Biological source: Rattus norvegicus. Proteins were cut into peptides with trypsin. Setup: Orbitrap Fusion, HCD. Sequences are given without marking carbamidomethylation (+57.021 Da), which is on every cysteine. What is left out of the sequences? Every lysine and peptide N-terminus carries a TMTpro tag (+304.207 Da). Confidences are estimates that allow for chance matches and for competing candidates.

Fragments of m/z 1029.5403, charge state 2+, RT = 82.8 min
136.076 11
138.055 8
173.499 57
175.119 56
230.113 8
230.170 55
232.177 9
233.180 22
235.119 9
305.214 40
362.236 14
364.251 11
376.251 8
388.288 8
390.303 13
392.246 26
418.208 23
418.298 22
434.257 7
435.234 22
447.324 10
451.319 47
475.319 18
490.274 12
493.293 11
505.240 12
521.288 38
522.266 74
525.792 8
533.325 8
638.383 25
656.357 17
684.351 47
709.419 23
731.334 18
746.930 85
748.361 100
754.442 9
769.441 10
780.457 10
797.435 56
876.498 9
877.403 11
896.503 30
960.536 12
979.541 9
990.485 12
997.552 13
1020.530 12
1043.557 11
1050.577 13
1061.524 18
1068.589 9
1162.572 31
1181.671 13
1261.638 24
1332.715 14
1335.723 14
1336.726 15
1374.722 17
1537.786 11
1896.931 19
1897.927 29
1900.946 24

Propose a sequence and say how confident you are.
SEYLVTALEPESPYR (confidence 99%)

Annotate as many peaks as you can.
y6 = 748.361 | y4 = 522.266 | y1 = 175.119 | b4 = 797.435 | b3 = 684.351 | cleaved tag = 305.214 | b2 = 521.288 | y10 = 1162.572 | b5 = 896.503 | b1 = 392.246 | y11 = 1261.638 | y3-NH3 = 418.208 | y3 = 435.234 | y6-NH3 = 731.334 | y9 = 1061.524 | a3 = 656.357 | y12 = 1374.722 | b7-H2O = 1050.577 | b8 = 1181.671 | b6 = 997.552 | y4-NH3 = 505.240 | y8 = 990.485 | precursor-H2O^2 = 1020.530 | a2 = 493.293 | imm. Y = 136.076 | a1 = 364.251 | y7 = 877.403 | y13 = 1537.786 | a4 = 769.441 | b7 = 1068.589 | b6-H2O = 979.541

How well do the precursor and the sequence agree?
+0.9 ppm, based on a calculated m/z of 1029.5394.

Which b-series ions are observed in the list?
b1, b2, b3, b4, b5, b6, b7 and b8.

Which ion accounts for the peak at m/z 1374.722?
The peak at m/z 1374.722 comes from y12, that is, the last 12 residues (LVTALEPESPYR), charge 1+.